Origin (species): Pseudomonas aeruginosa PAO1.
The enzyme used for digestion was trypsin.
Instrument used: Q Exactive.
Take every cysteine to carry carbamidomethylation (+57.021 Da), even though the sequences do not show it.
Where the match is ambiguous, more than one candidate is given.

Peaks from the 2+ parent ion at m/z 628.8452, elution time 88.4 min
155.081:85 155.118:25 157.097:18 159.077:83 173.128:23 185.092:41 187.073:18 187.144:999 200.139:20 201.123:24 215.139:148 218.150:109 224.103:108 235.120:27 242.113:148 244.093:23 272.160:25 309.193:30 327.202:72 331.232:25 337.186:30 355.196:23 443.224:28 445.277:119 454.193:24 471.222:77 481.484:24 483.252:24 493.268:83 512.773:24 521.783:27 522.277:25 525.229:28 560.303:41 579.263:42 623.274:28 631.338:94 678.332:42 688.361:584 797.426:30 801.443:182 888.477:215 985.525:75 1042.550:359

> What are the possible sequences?
TIGPSLGADNIAK
Est. probability: 99%
Also possible: nothing close

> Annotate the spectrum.
GP internal at 155.081; PS-CO internal at 157.097; AD-CO internal at 159.077; PS internal at 185.092; AD internal at 187.073; a2+ at 187.144; y2-H2O+ at 200.139; y2-NH3+ at 201.123; b2+ at 215.139; y2+ at 218.150; GPS-H2O internal at 224.103; GPS internal at 242.113; GAD internal at 244.093; b3+ at 272.160; y3+ at 331.232; IGPS internal at 355.196; y4+ at 445.277; y10++ at 493.268; y11-H2O++ at 512.773; y11++ at 521.783; y5+ at 560.303; y6+ at 631.338; y7+ at 688.361; y8+ at 801.443; y9+ at 888.477; y10+ at 985.525; y11+ at 1042.550